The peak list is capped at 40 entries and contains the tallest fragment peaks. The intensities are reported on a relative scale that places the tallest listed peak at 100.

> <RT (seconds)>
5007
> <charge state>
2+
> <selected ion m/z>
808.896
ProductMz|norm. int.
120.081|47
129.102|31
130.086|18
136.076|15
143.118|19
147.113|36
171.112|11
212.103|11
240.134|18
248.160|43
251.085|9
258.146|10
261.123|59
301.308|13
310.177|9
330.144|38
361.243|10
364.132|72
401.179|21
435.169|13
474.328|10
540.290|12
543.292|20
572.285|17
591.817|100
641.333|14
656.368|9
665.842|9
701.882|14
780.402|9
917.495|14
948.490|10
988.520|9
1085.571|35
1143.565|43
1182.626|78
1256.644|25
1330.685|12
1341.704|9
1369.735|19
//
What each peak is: 120.081 (imm F); 129.102 (y1-H2O+); 130.086 (y1-NH3+); 136.076 (imm Y); 147.113 (y1+); 251.085 (internal-FC); 258.146 (y2-NH3+); 261.123 (b2+); 364.132 (b3+); 435.169 (b4+); 540.290 (y4+); 543.292 (y9++); 591.817 (y10++); 641.333 (y5+); 988.520 (y8+); 1085.571 (y9+); 1182.626 (y10+)
Sequence: (ac)-AFCAPPAYLTHQQK (very high)
Molecular formula: C74H109N19O20S | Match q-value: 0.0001 | Organism: Mus musculus | Observed mass: 1615.777 Da | Order not shown by the fragments: A1-F2, A7-L9, H11-Q13

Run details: The biological material was derived from Mus musculus. Label-free total protein approach proteomics comparing young (1 month) and aged (22 month) mouse brains. Hippocampus, frontal cortex and cerebellum from five animals per age group were analysed to assess age-related changes in energy metabolism and neurotransmission proteins. Proteolytic enzyme: trypsin. Fragmentation: HCD; instrument: Q Exactive HF.